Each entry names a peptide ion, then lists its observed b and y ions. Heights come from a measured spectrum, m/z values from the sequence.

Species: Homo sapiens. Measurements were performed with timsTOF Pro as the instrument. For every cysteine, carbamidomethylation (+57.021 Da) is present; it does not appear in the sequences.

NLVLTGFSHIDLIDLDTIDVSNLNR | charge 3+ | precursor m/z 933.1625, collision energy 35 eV
1538.821 / 14 (b14)
1310.710 / 32 (b12)
1285.677 / 56 (y23++)
1259.659 / 26 (y11)
1236.142 / 57 (y22++)
1198.621 / 28 (b22++)
1179.600 / 49 (y21++)
1146.575 / 36 (y10)
1141.599 / 64 (b21++)
1129.077 / 31 (y20++)
1048.549 / 53 (b19++)
1031.548 / 44 (y9)
991.036 / 47 (b18++)
983.516 / 58 (y17++)
934.494 / 69 (b17++)
930.500 / 45 (y8)
883.970 / 28 (b16++)
832.456 / 30 (b8)
826.456 / 49 (b15++)
817.416 / 68 (y7)
769.914 / 84 (b14++)
745.424 / 42 (b7)
712.401 / 70 (b13++)
702.389 / 55 (y6)
687.847 / 79 (y12++)
655.859 / 69 (b12++)
630.333 / 83 (y11++)
603.321 / 52 (y5)
598.356 / 50 (b6)
573.791 / 52 (y10++)
541.334 / 69 (b5)
516.289 / 79 (y4)
516.278 / 100 (y9++)
402.246 / 43 (y3)
327.203 / 94 (b3)
289.162 / 62 (y2)
228.134 / 78 (b2)

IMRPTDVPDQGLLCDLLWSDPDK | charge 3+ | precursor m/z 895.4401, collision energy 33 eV
1531.746 / 25 (y13)
1474.725 / 3 (y12)
1361.641 / 42 (y11)
1323.673 / 11 (b12)
1248.557 / 26 (y10)
1210.589 / 29 (b11)
1163.564 / 3 (b20++)
1153.567 / 22 (b10)
1106.050 / 32 (b19++)
1088.526 / 16 (y9)
1062.534 / 10 (b18++)
1025.508 / 24 (b9)
985.980 / 24 (y17++)
973.499 / 21 (y8)
969.495 / 19 (b17++)
936.446 / 30 (y16++)
912.953 / 36 (b16++)
910.482 / 21 (b8)
860.415 / 38 (y7)
856.411 / 24 (b15++)
830.406 / 33 (y14++)
813.429 / 15 (b7)
798.897 / 26 (b14++)
747.331 / 23 (y6)
718.882 / 16 (b13++)
714.360 / 27 (b6)
681.324 / 100 (y11++)
662.340 / 35 (b12++)
624.782 / 43 (y10++)
605.798 / 61 (b11++)
599.333 / 13 (b5)
577.287 / 28 (b10++)
561.251 / 97 (y5)
474.219 / 92 (y4)
407.218 / 19 (b7++)
401.233 / 40 (b3)
359.193 / 49 (y3)
300.170 / 32 (b5++)
262.140 / 55 (y2)

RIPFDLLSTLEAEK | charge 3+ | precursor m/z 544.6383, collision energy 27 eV
777.399 / 62 (y7)
742.425 / 79 (b6)
629.341 / 100 (b5)
589.319 / 68 (y5)
367.245 / 43 (b3)
347.193 / 45 (y3)

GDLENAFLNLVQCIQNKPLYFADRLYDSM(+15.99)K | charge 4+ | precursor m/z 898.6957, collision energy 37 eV
1203.583 / 33 (y19++)
1087.542 / 31 (b10)
928.456 / 46 (y7)
860.415 / 27 (b8)
747.331 / 57 (b7)
659.271 / 51 (y5)
600.262 / 100 (b6)
529.225 / 74 (b5)
415.182 / 85 (b4)
381.180 / 74 (y3)

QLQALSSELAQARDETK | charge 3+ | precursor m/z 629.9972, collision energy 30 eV
1334.655 / 22 (y12)
1031.548 / 4 (y9)
918.464 / 18 (y8)
880.463 / 27 (y16++)
847.427 / 29 (y7)
823.921 / 29 (y15++)
759.892 / 22 (y14++)
724.373 / 38 (y13++)
719.368 / 21 (y6)
667.831 / 25 (y12++)
648.331 / 13 (y5)
624.315 / 100 (y11++)
580.799 / 30 (y10++)
516.278 / 40 (y9++)
492.230 / 9 (y4)
459.736 / 30 (y8++)
441.246 / 25 (b4)
424.217 / 60 (y7++)
377.203 / 20 (y3)
370.208 / 18 (b3)
248.160 / 19 (y2)

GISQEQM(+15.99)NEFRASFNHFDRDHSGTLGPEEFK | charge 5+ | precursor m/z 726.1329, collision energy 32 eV
1066.993 / 28 (y18++)
1033.426 / 100 (b9)
936.437 / 67 (y16++)
920.472 / 64 (y8)
819.425 / 67 (y7)
790.340 / 49 (b7)
706.341 / 44 (y6)
601.296 / 74 (y11++)
552.266 / 81 (y4)
515.246 / 86 (b5)
423.224 / 92 (y3)

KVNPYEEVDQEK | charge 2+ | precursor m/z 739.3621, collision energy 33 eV
1331.611 / 46 (b11)
1250.554 / 23 (y10)
1074.510 / 24 (b9)
876.395 / 100 (y7)
860.415 / 46 (b7)
618.309 / 90 (y5)
404.214 / 8 (y3)

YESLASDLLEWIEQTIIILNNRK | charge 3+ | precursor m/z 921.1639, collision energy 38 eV
1454.869 / 14 (y12)
1341.785 / 15 (y11)
1307.615 / 17 (b11)
1299.710 / 26 (y22++)
1235.189 / 42 (y21++)
1212.742 / 6 (y10)
1191.673 / 16 (y20++)
1135.131 / 97 (y19++)
1121.536 / 9 (b10)
1099.613 / 33 (y18++)
1084.684 / 21 (y9)
1056.097 / 23 (y17++)
998.583 / 26 (y16++)
992.494 / 3 (b9)
983.636 / 14 (y8)
942.041 / 71 (y15++)
885.499 / 26 (y14++)
879.409 / 32 (b8)
870.552 / 51 (y7)
820.978 / 35 (y13++)
766.325 / 19 (b7)
757.468 / 29 (y6)
727.938 / 27 (y12++)
671.396 / 26 (y11++)
651.298 / 16 (b6)
644.384 / 5 (y5)
606.875 / 30 (y10++)
564.266 / 23 (b5)
542.846 / 32 (y9++)
531.300 / 16 (y4)
493.229 / 26 (b4)
492.322 / 34 (y8++)
417.257 / 32 (y3)
380.145 / 100 (b3)
322.696 / 35 (y5++)
293.113 / 99 (b2)

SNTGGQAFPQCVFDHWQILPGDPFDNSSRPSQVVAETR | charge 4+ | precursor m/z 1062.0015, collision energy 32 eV
895.445 / 100 (y16++)
763.337 / 83 (b8)
715.871 / 96 (y13++)
417.173 / 66 (b5)
360.151 / 57 (b4)